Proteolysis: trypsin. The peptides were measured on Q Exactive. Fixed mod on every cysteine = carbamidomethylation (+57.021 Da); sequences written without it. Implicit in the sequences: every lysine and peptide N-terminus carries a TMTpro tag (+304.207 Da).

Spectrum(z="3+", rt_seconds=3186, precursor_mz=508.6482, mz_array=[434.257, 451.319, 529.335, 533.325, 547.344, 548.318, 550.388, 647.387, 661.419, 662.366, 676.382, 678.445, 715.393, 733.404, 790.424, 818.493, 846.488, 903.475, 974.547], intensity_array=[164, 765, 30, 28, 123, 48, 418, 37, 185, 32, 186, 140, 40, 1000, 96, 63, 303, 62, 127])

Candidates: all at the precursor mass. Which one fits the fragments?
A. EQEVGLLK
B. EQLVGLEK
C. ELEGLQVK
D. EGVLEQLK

Choose C, ELEGLQVK. Compare the matched b and y ions: 3 for A, 2 for B, 9 for C and 2 for D.

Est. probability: 99%
Labelled peaks: 733.404 b4; 451.319 y1; 550.388 y2; 846.488 b5; 676.382 b3; 661.419 y3-NH3; 434.257 b1; 678.445 y3; 974.547 b6; 547.344 b2; 818.493 a5; 715.393 b4-H2O; 529.335 b2-H2O